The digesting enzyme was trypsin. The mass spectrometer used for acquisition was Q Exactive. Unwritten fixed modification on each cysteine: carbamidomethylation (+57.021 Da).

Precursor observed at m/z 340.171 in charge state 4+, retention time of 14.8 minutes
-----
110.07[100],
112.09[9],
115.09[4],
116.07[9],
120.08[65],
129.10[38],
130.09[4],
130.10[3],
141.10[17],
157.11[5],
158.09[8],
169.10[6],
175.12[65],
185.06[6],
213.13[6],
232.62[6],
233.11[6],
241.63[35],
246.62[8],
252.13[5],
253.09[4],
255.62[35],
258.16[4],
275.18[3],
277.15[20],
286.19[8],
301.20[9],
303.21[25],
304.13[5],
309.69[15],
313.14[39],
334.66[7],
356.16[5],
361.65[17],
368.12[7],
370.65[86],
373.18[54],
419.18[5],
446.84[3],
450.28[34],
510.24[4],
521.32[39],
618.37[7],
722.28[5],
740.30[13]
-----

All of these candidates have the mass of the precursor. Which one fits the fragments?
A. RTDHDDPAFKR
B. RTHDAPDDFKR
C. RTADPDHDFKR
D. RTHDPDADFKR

Chosen: A (RTDHDDPAFKR). Ion matches (b and y): 14 for A, 6 for B, 4 for C and 6 for D.

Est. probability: 99%
Annotated peaks: imm. H 110.07 | b6 2+ 370.65 | y1 175.12 | imm. F 120.08 | b3 373.18 | y4 521.32 | b5 2+ 313.14 | b4 2+ 255.62 | y3 450.28 | y2 303.21 | internal PA-CO 141.10 | b6-H2O 2+ 361.65 | y5 2+ 309.69 | b6 740.30 | imm. R-NH3 112.09 | y2-NH3 286.19 | y1-NH3 158.09 | b4-H2O 2+ 246.62 | internal DHD 368.12 | y5 618.37 | internal PA 169.10 | b3-NH3 356.16 | b5-H2O 2+ 304.13 | b7 2+ 419.18 | y1-H2O 157.11 | b6-H2O 722.28 | b2 258.16 | b4 510.24 | internal DH 253.09